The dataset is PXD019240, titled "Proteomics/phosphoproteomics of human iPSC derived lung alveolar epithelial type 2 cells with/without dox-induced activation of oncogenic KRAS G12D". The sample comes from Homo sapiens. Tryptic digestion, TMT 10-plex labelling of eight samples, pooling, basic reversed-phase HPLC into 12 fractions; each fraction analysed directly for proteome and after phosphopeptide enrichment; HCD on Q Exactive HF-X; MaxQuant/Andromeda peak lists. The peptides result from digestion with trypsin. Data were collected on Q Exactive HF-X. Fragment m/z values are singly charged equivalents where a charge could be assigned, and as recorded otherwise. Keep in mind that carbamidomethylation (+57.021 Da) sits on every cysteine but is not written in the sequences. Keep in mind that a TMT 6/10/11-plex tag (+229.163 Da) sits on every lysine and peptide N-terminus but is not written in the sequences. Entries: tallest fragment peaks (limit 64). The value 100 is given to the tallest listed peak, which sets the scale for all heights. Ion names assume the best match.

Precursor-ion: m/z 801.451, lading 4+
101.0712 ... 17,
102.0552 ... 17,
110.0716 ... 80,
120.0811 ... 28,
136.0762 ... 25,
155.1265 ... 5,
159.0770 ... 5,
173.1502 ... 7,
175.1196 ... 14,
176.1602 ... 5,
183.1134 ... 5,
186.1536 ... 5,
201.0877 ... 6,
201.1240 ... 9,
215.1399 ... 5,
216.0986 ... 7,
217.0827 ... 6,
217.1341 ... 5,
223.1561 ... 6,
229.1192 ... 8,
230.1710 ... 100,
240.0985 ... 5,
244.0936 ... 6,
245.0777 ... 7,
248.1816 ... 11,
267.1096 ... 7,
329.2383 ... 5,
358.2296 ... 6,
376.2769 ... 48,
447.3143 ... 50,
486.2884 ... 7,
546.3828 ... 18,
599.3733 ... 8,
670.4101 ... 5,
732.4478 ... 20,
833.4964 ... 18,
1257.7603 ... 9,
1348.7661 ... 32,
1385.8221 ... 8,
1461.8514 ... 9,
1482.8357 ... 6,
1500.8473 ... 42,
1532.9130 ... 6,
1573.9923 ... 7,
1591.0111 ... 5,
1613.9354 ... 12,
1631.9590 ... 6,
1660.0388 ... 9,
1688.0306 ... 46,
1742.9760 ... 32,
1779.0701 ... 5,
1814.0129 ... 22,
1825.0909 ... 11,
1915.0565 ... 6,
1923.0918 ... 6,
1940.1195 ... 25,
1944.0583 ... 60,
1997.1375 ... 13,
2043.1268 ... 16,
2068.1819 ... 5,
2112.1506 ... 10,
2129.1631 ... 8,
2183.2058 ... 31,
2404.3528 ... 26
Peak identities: 376.2769 [y1 +K], 447.3143 [y2 +A], 546.3828 [y3 +V], 732.4478 [y5 +GE], 833.4964 [y6 +T], 358.2296 [b1 +Q], 486.2884 [b2 +Q], 599.3733 [b3 +I], 670.4101 [b4 +A], 1257.7603 [b7 +TEK], 1385.8221 [b8 +Q], 1500.8473 [b9 +D], 1613.9354 [b10 +L], 1742.9760 [b11 +E], 1814.0129 [b12 +A], 2129.1631 [b15 +EVS], 1482.8357 [b9-18], 101.0712 [immonium Q], 102.0552 [immonium E], 230.1710 [tag ion]
Peptide call: QQIATEKQDLEAEVSQLTGEVAK
How sure: firm
Modified residues: only the fixed ones
Formula: C130[13C]12H239N32[15N]3O47
Matched intensity: 43%
Cleavages seen: 16 of 22
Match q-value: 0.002
From protein: Protein diaphanous homolog 1 (DIAPH1, O60610)
Location: 528-550
Organism: Homo sapiens